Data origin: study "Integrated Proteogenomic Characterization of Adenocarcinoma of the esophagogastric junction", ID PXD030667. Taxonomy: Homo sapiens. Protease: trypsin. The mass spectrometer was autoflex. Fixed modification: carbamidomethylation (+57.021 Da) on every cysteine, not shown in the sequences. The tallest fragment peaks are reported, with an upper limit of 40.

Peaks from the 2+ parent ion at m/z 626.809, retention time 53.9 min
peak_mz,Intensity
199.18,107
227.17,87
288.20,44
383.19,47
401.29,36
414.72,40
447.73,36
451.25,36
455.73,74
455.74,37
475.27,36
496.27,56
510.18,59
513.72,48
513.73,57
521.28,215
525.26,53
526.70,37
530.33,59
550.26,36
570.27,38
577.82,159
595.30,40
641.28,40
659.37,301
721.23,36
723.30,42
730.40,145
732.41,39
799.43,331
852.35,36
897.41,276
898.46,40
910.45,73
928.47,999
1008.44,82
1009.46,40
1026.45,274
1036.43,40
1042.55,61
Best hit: LIES[Phospho]AEELIR (confidence 99%)
PTMs: phosphorylation on S4 | Formula: C51H90N13O21P | Calculated mass: 1251.6112 Da | Intensity explained: 78% | Bond coverage: 8 of 9 | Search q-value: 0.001 | Protein: DnaJ homolog subfamily C member 3 (DNAJC3, Q13217) | Position in protein: 271-280 | Protein's organism: Homo sapiens | Measured neutral mass: 1251.603 Da | Order not fixed by the main ion series: I9-R10
Peak annotations:
m/z 928.47: y8-H3PO4
m/z 799.43: y7-H3PO4
m/z 659.37: y5
m/z 897.41: y7
m/z 1026.45: y8
m/z 521.28: y9-H3PO4++
m/z 577.82: prec-H3PO4++
m/z 730.40: y6
m/z 199.18: a2
m/z 227.17: b2
m/z 1008.44: y8-H2O
m/z 530.33: y4
m/z 513.73: y8++
m/z 496.27: b5-H3PO4
m/z 288.20: y2
m/z 723.30: b6
m/z 570.27: y9++
m/z 401.29: y3
m/z 852.35: b7